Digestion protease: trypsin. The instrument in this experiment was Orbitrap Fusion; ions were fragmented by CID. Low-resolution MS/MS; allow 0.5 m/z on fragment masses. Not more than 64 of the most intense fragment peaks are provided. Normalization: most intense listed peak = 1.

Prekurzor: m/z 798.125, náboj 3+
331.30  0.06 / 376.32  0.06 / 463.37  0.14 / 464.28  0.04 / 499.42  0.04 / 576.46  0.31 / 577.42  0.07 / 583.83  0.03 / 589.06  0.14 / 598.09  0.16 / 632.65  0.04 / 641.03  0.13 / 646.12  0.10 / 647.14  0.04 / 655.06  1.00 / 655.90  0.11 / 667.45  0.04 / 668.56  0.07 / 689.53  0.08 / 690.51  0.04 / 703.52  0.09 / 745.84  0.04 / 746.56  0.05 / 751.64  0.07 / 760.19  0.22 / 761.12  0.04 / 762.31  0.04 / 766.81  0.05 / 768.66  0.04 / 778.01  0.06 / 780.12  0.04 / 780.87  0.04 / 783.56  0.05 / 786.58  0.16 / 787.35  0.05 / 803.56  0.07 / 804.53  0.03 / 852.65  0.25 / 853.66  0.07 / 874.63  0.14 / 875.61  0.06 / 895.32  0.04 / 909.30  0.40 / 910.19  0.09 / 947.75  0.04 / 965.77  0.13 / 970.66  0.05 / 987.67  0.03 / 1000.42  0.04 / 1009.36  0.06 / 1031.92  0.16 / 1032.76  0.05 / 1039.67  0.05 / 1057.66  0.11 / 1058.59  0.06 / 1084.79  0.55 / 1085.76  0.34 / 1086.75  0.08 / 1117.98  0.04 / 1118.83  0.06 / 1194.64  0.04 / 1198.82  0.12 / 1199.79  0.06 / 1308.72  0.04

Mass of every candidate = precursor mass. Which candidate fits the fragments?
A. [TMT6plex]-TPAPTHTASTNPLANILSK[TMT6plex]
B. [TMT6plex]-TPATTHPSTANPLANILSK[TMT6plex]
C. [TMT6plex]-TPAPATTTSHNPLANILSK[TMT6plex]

C

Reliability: near certain, 99%
Assigned peaks: 376.32: y1 +K[TMT6plex], 463.37: y2 +S, 576.46: y3 +L, 689.53: y4 +I, 803.56: y5 +N, 874.63: y6 +A, 987.67: y7 +L, 1084.79: y8 +P, 1198.82: y9 +N, 668.56: y10²⁺ +H, 947.75: y16²⁺, 1031.92: y18²⁺ +PA, 331.30: b1 +[TMT6plex]-T, 499.42: b3 +PA, 667.45: b5 +PA, 768.66: b6 +T, 1057.66: b9 +TTS, 1194.64: b10 +H, 598.09: b10²⁺, 1308.72: b11 +N, 655.06: b11²⁺, 760.19: b13²⁺ +PL, 852.65: b15²⁺ +AN, 909.30: b16²⁺ +I, 965.77: b17²⁺ +L, 1009.36: b18²⁺ +S, 1039.67: b9-H2O, 589.06: b10-H2O²⁺, 646.12: b11-H2O²⁺, 786.58: y5-NH3 or b14-H2O²⁺, 464.28: y2 13C, 577.42: y3 13C, 690.51: y4 13C, 804.53: y5 13C, 875.61: y6 13C, 1058.59: b9 13C, 1085.76: y8 13C, 1199.79: y9 13C